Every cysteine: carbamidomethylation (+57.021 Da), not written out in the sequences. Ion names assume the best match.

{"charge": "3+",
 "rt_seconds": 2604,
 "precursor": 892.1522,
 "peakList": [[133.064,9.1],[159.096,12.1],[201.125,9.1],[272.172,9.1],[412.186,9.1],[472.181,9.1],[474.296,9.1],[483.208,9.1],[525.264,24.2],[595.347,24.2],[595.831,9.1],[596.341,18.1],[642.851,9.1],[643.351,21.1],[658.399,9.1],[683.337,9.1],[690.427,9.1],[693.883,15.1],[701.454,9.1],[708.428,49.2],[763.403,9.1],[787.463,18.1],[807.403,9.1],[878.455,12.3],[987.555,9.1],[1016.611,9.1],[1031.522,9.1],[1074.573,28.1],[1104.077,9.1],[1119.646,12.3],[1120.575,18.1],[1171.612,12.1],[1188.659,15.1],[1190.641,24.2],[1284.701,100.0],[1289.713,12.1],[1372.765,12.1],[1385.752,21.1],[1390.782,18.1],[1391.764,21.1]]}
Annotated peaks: 201.125 int. VT | 412.186 int. PAQD | 474.296 y4 | 595.347 b6 | 642.851 y12++ | 690.427 b7-H2O | 708.428 b7 | 787.463 y7 | 987.555 y9 | 1074.573 y10 | 1190.641 b12 | 1284.701 y12 | 1289.713 b13 | 1372.765 b14-H2O | 1385.752 y13 | 1390.782 b14
Proposed peptide: SPSPLLLPAQDAVTPLSEAEAIDLVK, strong, 90%
Monoisotopic mass: 2673.4477 Da | Error: -4.8 ppm | Explained intensity: 55% | Bonds covered: 9 of 25 | Precursor neutral mass: 2673.435 Da | Order not shown by the fragments: S1-L6, P8-A12, P15-L16, E18-A19, E20-I22, D23-K26

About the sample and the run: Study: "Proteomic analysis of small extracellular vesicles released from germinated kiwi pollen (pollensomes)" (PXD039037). Sample: Actinidia chinensis. Recorded for this sample: material: extracellular vesicles from pollen; treatment: germinated pollen; medium: germination medium (10% sucrose, boric acid, calcium nitrate). Protease used: trypsin. Data acquired on TripleTOF 6600.